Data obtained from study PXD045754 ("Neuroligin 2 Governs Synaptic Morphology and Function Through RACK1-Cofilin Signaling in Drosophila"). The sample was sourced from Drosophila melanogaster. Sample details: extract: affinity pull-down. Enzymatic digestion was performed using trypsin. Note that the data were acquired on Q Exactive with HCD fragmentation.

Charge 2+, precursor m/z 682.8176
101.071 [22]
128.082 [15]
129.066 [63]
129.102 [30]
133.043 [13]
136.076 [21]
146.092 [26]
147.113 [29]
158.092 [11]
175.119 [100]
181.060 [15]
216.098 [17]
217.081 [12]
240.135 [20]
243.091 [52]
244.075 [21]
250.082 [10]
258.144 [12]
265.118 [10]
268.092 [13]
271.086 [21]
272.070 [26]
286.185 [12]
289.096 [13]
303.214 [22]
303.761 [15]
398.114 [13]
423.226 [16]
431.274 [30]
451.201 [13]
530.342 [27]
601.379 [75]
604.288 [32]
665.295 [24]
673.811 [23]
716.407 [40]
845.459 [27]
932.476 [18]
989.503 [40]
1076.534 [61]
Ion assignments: y1 = 175.12, y2 = 303.21, y3 = 431.27, y4 = 530.34, y5 = 601.38, y6 = 716.41, y7++ = 423.23, y8 = 932.48, y9 = 989.50, y10 = 1076.53, b2 = 289.10, y1-NH3 = 158.09, y2-NH3 = 286.19, b2-H2O = 271.09, b2-NH3 = 272.07, a1 = 101.07, prec-H2O++ = 673.81, internal SE = 217.08, imm. C(cam) = 133.04
Proposed peptides: {"QC[Carbamidomethyl]SGSEDAVQKR": "near certain"}
PTMs: carbamidomethylation on C2 | Explained intensity: 55% | Cleavages seen: 10 of 11 | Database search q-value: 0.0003 | Protein match: Spectrin alpha chain (alpha-Spec, P13395) | Location: 1569-1580 | Protein's organism: Drosophila melanogaster | Precursor neutral mass: 1363.621 Da | Order not fixed by the main ion series: Q1-C2